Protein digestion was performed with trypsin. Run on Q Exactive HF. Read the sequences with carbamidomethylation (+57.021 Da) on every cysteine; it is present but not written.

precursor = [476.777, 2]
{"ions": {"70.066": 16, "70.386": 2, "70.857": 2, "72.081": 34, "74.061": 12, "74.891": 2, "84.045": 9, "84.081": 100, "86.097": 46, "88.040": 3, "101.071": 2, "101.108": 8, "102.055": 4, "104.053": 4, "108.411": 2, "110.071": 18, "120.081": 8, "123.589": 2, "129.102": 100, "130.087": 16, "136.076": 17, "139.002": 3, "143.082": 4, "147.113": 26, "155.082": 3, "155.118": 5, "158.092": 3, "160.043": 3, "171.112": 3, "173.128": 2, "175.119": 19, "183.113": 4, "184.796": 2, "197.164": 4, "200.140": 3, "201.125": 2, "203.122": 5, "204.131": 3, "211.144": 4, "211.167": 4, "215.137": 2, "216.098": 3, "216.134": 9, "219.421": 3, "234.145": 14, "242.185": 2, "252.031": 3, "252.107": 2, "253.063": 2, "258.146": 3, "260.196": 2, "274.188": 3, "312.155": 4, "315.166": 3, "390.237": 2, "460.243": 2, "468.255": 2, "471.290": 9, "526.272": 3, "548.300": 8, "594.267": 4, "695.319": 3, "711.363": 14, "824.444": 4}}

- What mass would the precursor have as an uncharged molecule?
  951.539 Da; that is (m/z − 1.00728) times 2.

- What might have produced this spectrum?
  #1 KLYSAGVSK, 99%

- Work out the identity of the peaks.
  72.081 is V immonium, 84.081 is K-NH3 immonium, 86.097 is L/I immonium, 101.108 is a1+, 129.102 is y1-H2O+, 130.087 is y1-NH3+, 136.076 is Y immonium, 147.113 is y1+, 216.098 is int(SAG), 216.134 is y2-H2O+, 234.145 is y2+, 242.185 is b2+, 315.166 is int(SAGV), 390.237 is y4+, 468.255 is p-NH3++, 548.300 is y6+, 711.363 is y7+, 824.444 is y8+